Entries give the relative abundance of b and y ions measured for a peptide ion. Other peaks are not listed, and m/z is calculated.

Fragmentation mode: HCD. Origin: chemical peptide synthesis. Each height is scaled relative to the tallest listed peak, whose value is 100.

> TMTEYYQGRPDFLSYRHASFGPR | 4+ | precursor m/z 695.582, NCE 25
(849.744) 100 "y21³⁺"
(773.047) 17 "y19³⁺"
(233.095) 13 "b2"
(816.061) 13 "y20³⁺"
(719.373) 12 "y12²⁺"
(718.692) 10 "y18³⁺"
(825.413) 4 "y14²⁺"
(893.424) 3 "y22³⁺"
(670.312) 3 "b16³⁺"
(664.338) 3 "y17³⁺"
(621.652) 2 "y16³⁺"
(334.143) 2 "b3"
(463.186) 2 "b4"
(927.491) 2 "y8"

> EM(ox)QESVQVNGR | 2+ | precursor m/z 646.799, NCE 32
(759.411) 100 "y7"
(573.310) 66 "y5"
(1016.512) 60 "y9"
(888.453) 51 "y8"
(346.183) 48 "y3"
(445.252) 42 "y4"
(672.379) 39 "y6"
(277.085) 18 "b2"
(232.140) 15 "y2"
(175.119) 9 "y1"
(405.144) 7 "b3"

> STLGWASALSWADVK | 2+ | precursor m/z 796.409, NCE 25
(1047.547) 100 "y10"
(976.510) 72 "y9"
(1290.648) 35 "y12"
(818.441) 29 "y7"
(705.357) 28 "y6"
(889.478) 25 "y8"
(1233.626) 24 "y11"
(545.272) 16 "b5"
(359.193) 15 "b4"
(616.309) 14 "b6"
(702.370) 12 "y13²⁺"
(618.325) 10 "y5"
(432.245) 9 "y4"
(361.208) 8 "y3"
(246.181) 8 "y2"
(147.113) 7 "y1"
(617.317) 7 "y11²⁺"
(189.087) 7 "b2"
(774.378) 5 "b8"
(887.462) 4 "b9"
(1403.732) 4 "y13"
(703.341) 2 "b7"
(974.494) 2 "b10"
(302.171) 2 "b3"

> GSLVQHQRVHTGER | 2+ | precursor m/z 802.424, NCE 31
(175.119) 100 "y1"
(1429.729) 60 "b13"
(622.331) 30 "b6"
(622.336) 30 "b11²⁺"
(258.145) 27 "b3"
(599.290) 26 "y5"
(906.490) 21 "b8"
(462.231) 21 "y4"
(715.368) 18 "b13²⁺"
(361.183) 13 "y3"
(982.518) 11 "y8"
(730.397) 11 "y12²⁺"

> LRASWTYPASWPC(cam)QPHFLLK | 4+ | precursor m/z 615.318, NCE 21
(790.906) 100 "y13²⁺"
(527.606) 98 "y13³⁺"
(878.452) 38 "b7"
(715.389) 32 "b6"
(570.305) 22 "y9²⁺"
(706.861) 13 "y11²⁺"
(439.730) 9 "b7²⁺"
(581.961) 8 "y14³⁺"
(742.379) 7 "y12²⁺"
(663.345) 7 "y10²⁺"
(1139.603) 5 "y9"
(754.461) 4 "y6"
(872.437) 4 "y14²⁺"
(614.341) 4 "b5"
(358.198) 4 "b6²⁺"
(488.256) 3 "b8²⁺"
(523.775) 2 "b9²⁺"
(147.113) 2 "y1"
(260.197) 2 "y2"

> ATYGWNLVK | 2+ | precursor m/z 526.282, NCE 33
(716.409) 100 "y6"
(879.472) 68 "y7"
(173.092) 30 "b2"
(659.388) 25 "y5"
(147.113) 23 "y1"
(473.308) 18 "y4"
(246.181) 13 "y2"
(359.265) 10 "y3"
(440.240) 10 "y7²⁺"
(980.520) 4 "y8"
(393.177) 1 "b4"
(806.383) 1 "b7"
(490.764) 1 "y8²⁺"

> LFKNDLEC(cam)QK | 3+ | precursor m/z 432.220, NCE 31
(591.285) 100 "y9²⁺"
(906.399) 89 "y7"
(564.245) 87 "y4"
(517.750) 86 "y8²⁺"
(435.202) 61 "y3"
(618.325) 51 "b5"
(147.113) 37 "y1"
(677.329) 25 "y5"
(792.356) 23 "y6"
(309.666) 22 "b5²⁺"
(275.171) 15 "y2"
(261.160) 7 "b2"
(503.298) 6 "b4"
(339.168) 4 "y5²⁺"

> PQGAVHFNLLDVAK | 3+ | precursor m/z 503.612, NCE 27
(642.359) 100 "y12²⁺"
(596.809) 81 "b11²⁺"
(295.656) 48 "b6²⁺"
(706.388) 38 "y13²⁺"
(147.113) 34 "y1"
(226.119) 33 "b2"
(772.456) 31 "y7"
(317.218) 31 "y3"
(919.525) 28 "y8"
(590.305) 23 "b6"
(426.212) 22 "b8²⁺"
(453.246) 21 "b5"
(482.754) 20 "b9²⁺"
(528.795) 19 "y9²⁺"
(545.329) 19 "y5"
(218.150) 18 "y2"
(369.190) 13 "b7²⁺"
(658.413) 12 "y6"
(432.245) 9 "y4"
(1056.584) 8 "y9"
(646.343) 7 "b12²⁺"
(460.266) 6 "y8²⁺"
(613.848) 6 "y11²⁺"
(283.140) 6 "b3"
(1192.611) 4 "b11"

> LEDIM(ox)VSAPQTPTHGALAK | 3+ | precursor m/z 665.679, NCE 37
(358.161) 100 "b3"
(794.452) 70 "y8"
(243.134) 56 "b2"
(560.809) 50 "y11²⁺"
(1120.611) 43 "y11"
(895.500) 30 "y9"
(596.352) 25 "y6"
(147.113) 23 "y1"
(459.293) 21 "y5"
(218.150) 17 "y2"
(1278.680) 11 "y13"
(697.399) 10 "y7"
(397.730) 9 "y8²⁺"
(331.234) 8 "y3"
(618.280) 7 "b5"
(471.245) 7 "b4"
(1023.558) 6 "y10"
(1191.648) 6 "y12"
(402.271) 5 "y4"
(448.253) 4 "y9²⁺"
(639.844) 4 "y13²⁺"
(689.378) 4 "y14²⁺"
(1377.749) 3 "y14"
(298.679) 3 "y6²⁺"
(512.283) 3 "y10²⁺"
(717.349) 2 "b6"
(875.418) 2 "b8"
(349.203) 1 "y7²⁺"